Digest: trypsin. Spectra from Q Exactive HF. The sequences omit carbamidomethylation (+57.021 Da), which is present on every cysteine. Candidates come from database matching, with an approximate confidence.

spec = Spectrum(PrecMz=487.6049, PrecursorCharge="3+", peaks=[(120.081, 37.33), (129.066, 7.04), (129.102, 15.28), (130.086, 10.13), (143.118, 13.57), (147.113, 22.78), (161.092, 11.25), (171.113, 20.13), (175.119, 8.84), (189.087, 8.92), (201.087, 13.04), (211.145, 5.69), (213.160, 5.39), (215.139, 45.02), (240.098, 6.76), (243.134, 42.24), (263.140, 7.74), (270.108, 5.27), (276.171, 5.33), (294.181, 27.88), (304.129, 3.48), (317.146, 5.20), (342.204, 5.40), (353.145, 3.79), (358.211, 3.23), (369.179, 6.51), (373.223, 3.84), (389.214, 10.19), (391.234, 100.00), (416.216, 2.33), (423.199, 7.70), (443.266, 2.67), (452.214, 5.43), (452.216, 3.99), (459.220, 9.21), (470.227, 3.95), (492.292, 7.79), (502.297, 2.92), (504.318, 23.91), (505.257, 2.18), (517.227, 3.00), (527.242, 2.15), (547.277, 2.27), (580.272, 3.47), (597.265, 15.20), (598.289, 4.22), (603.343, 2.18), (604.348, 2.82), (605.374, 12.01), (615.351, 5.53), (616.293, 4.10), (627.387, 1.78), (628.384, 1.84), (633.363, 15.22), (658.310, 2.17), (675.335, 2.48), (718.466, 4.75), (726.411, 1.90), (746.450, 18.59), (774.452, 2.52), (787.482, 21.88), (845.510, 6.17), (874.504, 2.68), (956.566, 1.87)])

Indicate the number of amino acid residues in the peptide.
The peptide is 13 residues long.

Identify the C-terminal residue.
K, that is, lysine.

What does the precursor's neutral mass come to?
Mass (neutral) 1459.793 Da, computed as (m/z − 1.00728) × 3.

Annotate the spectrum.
[(147.11, "y1"), (294.18, "y2"), (391.23, "y3"), (504.32, "y4"), (633.36, "y5"), (746.45, "y6"), (845.51, "y7"), (171.11, "b2"), (616.29, "b6"), (129.10, "y1-H2O"), (130.09, "y1-NH3"), (276.17, "y2-H2O"), (373.22, "y3-H2O"), (615.35, "y5-H2O"), (369.18, "b4-H2O"), (470.23, "b5-H2O"), (598.29, "b6-H2O"), (143.12, "a2"), (161.09, "int(ST-CO)"), (189.09, "int(ST)"), (201.09, "int(AE)"), (211.15, "int(LP)"), (213.16, "int(VL)"), (215.14, "int(LE-CO)"), (243.13, "int(LE)"), (317.15, "int(STQ)"), (342.20, "int(VLE)"), (358.21, "int(LPF)"), (416.22, "int(STQV)"), (120.08, "Imm-F")]

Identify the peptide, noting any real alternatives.
  VAESTQVLELPFK, 99%